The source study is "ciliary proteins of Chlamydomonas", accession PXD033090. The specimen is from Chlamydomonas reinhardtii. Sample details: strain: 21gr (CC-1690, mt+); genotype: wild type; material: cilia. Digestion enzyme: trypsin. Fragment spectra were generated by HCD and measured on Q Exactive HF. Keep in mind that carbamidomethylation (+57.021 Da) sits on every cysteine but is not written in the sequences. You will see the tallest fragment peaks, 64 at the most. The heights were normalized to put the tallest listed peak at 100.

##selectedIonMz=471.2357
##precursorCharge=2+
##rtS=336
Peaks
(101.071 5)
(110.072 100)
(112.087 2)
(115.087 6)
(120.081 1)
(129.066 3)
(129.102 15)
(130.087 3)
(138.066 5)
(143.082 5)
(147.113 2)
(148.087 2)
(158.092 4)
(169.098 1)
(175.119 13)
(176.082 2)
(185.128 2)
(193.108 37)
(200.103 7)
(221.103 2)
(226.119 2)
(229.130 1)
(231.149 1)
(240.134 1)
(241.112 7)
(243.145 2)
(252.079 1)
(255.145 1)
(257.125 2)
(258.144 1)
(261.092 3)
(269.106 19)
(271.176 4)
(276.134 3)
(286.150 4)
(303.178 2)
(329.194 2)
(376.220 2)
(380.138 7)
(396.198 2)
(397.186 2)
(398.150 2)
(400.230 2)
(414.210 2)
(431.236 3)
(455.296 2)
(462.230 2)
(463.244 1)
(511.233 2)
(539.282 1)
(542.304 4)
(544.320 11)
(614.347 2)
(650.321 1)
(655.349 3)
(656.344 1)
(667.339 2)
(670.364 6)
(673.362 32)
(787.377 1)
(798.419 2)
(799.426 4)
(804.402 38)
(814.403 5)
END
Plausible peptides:
1) HMELQQR (confidence 0.99)
Formula: C38H64N14O12S
Calculated mass: 940.4549 Da
Intensity explained: 63%
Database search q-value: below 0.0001
Taxon: Chlamydomonas reinhardtii
Measured neutral mass: 940.457 Da
Ion assignments: 101.071 imm(Q); 110.072 imm(H); 112.087 imm(R-NH3); 158.092 y1-NH3; 175.119 y1; 229.130 internal-QQ-CO; 241.112 a2; 257.125 internal-QQ; 261.092 internal-ME; 269.106 b2; 286.150 y2-NH3; 303.178 y2; 380.138 b3-H2O; 398.150 b3; 414.210 y3-NH3; 431.236 y3; 462.230 parent-H2O(2+); 511.233 b4; 544.320 y4; 655.349 y5-H2O; 673.362 y5; 787.377 y6-NH3; 804.402 y6
Further peaks fit a co-eluting peptide: AAGAGAAAAGPR, charge 2, m/z 470.75; its peaks: 143.082 b2; 200.103 b3; 329.194 y3; 400.230 y4; 542.304 y6; 670.364 y8; 798.419 y10